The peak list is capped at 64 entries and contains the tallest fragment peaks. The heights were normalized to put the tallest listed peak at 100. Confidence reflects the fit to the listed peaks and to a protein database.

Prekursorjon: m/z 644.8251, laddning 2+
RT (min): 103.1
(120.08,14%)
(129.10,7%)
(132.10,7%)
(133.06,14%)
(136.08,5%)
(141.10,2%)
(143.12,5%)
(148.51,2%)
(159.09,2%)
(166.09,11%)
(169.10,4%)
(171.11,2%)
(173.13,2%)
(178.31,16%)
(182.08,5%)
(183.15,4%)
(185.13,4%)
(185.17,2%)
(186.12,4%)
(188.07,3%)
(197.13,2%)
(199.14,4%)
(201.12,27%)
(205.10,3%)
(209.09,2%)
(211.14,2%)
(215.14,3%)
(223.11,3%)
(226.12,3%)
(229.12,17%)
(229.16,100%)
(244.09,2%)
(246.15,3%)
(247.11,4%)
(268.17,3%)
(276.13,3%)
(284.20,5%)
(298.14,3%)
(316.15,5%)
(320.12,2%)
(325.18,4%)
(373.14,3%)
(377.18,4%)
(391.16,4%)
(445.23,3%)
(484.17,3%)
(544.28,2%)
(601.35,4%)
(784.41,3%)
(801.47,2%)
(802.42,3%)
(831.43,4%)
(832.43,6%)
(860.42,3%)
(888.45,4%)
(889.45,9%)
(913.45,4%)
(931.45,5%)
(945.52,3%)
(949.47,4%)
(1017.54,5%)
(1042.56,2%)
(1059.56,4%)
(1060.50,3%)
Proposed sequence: LAVFQDEGAEPL - 0.99
Molecular formula: C58H89N13O20; Calculated monoisotopic mass: 1287.6347 Da; Precursor error: +0.7 ppm; Intensity explained: 38%; Cleavages seen: 6 of 11; Precursor neutral mass: 1287.636 Da; Peptide ends: one end was not made by the enzyme; Residues whose order the peaks leave open: L1-A2, F4-G8
Peak identities: 132.10 is y1; 229.16 is y2; 185.13 is b2; 284.20 is b3; 860.42 is b8; 931.45 is b9; 1060.50 is b10; 211.14 is y2-H2O; 913.45 is b9-H2O; 298.14 is internal AEP; 373.14 is internal QDE; 391.16 is internal FQD; 120.08 is imm F

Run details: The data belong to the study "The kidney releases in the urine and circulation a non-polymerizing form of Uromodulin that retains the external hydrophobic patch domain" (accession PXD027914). The analysed material came from Homo sapiens. Recorded for this sample: method: Orbitrap Fusion Lumos, chymotrypsin digest, EThcD. The sample was digested using chymotrypsin. Fragmentation by HCD.